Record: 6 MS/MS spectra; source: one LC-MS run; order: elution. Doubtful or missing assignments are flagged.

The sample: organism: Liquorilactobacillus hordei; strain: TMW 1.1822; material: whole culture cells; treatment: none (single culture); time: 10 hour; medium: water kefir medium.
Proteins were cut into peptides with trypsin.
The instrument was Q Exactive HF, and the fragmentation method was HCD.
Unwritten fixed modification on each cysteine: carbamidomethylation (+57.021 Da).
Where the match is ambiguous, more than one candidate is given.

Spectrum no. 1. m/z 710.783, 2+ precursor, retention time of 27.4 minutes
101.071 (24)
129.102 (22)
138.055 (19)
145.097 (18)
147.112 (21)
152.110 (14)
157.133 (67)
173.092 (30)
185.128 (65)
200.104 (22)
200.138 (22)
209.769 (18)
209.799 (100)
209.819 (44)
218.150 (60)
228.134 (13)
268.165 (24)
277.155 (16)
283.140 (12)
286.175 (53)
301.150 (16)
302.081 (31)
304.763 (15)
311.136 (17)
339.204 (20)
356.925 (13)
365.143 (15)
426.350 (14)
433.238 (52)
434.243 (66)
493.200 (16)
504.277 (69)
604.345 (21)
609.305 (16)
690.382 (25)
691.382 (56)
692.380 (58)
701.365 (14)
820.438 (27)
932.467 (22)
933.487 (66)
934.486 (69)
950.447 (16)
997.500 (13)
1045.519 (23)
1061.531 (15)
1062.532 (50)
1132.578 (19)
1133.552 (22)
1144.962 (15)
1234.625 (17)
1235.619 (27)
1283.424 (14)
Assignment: no confident match
Measured neutral mass: 1419.551 Da

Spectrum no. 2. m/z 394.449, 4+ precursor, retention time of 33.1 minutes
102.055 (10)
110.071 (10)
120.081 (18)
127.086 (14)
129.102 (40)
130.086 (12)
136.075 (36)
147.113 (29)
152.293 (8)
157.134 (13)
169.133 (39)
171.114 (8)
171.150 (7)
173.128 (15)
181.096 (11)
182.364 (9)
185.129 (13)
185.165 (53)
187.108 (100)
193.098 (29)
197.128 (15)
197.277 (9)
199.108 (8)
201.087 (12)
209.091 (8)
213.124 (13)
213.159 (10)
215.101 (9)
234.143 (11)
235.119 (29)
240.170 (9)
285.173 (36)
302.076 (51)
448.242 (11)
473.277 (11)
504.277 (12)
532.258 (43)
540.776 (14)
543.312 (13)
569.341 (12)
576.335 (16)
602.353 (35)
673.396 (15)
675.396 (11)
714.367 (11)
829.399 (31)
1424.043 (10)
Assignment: none found
Measured neutral mass: 1573.767 Da

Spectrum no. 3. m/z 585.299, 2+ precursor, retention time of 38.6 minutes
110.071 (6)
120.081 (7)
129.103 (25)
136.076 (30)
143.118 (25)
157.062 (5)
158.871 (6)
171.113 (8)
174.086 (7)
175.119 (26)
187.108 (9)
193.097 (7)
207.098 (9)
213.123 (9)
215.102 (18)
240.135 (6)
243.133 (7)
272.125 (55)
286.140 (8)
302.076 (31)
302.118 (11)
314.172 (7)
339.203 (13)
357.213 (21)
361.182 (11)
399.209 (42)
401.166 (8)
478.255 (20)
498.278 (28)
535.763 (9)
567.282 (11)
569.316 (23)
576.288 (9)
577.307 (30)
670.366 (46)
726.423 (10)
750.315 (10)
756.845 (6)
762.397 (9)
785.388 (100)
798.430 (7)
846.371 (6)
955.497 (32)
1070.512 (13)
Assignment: unknown
Measured neutral mass: 1168.583 Da

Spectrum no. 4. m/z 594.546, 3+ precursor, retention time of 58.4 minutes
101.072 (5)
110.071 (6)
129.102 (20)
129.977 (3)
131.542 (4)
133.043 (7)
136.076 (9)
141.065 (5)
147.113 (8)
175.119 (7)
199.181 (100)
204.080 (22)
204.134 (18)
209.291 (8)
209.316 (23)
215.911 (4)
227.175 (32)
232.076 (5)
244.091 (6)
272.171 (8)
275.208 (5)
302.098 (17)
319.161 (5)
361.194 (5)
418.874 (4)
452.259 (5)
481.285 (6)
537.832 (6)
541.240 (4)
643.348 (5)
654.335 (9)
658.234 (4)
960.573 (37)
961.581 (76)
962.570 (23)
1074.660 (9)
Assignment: no reliable match
Measured neutral mass: 1780.616 Da

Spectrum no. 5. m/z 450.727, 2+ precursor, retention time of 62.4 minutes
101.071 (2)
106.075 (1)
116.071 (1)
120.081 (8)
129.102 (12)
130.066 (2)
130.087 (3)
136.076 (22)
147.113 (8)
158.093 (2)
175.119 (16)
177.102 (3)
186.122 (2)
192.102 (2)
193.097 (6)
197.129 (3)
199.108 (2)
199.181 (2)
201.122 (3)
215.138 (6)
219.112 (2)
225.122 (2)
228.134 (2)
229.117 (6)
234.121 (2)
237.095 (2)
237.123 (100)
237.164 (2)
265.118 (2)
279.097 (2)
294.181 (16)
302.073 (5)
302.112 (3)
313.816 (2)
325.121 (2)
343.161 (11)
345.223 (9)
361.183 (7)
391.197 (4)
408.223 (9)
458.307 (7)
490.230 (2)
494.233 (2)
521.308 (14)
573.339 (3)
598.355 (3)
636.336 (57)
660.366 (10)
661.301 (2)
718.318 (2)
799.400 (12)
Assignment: unknown
Measured neutral mass: 899.439 Da

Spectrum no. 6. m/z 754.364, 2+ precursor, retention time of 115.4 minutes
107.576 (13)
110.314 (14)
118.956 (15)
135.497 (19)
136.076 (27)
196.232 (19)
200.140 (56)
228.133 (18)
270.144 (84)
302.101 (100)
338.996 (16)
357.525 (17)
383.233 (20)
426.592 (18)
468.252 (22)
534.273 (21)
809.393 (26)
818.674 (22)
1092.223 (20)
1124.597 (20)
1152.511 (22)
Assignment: NLQDDLFQLMDR (leaning, 75%)
Measured neutral mass: 1506.713 Da
Peak identities:
107.576 (13) "unassigned"
110.314 (14) "unassigned"
118.956 (15) "unassigned"
135.497 (19) "unassigned"
136.076 (27) "unassigned"
196.232 (19) "unassigned"
200.140 (56) "a2"
228.133 (18) "b2"
270.144 (84) "unassigned"
302.101 (100) "unassigned"
338.996 (16) "unassigned"
357.525 (17) "unassigned"
383.233 (20) "unassigned"
426.592 (18) "unassigned"
468.252 (22) "unassigned"
534.273 (21) "y4"
809.393 (26) "y6"
818.674 (22) "unassigned"
1092.223 (20) "unassigned"
1124.597 (20) "unassigned"
1152.511 (22) "unassigned"